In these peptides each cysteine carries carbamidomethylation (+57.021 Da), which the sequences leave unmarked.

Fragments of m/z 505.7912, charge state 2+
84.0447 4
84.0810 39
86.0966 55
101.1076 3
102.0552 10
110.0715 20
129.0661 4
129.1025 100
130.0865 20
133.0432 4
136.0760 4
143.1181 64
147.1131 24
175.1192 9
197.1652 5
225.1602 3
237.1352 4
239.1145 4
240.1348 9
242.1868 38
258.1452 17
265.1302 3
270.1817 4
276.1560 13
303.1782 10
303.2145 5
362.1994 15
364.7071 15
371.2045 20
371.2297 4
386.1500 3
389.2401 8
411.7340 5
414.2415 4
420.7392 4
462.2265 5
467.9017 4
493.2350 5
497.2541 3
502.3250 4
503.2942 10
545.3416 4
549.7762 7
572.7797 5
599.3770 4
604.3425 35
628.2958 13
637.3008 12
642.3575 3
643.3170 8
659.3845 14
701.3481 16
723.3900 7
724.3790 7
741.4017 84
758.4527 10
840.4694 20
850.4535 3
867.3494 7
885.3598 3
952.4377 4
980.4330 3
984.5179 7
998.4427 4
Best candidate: KFLNTLM(ox)K (95%)
PTMs: oxidation on M7
Elemental formula: C46H79N11O12S
Calculated mass: 1009.5630 Da
Bonds covered: 4 of 7
Fragment annotation: 84.0810 is immonium K-NH3, 86.0966 is immonium L/I, 101.1076 is a1, 129.1025 is y1-H2O, 130.0865 is y1-NH3, 147.1131 is y1, 371.2297 is b3-H2O, 389.2401 is b3, 503.2942 is b4, 604.3425 is b5

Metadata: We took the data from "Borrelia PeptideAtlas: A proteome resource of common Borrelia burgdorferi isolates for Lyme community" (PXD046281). Sample: Borreliella burgdorferi. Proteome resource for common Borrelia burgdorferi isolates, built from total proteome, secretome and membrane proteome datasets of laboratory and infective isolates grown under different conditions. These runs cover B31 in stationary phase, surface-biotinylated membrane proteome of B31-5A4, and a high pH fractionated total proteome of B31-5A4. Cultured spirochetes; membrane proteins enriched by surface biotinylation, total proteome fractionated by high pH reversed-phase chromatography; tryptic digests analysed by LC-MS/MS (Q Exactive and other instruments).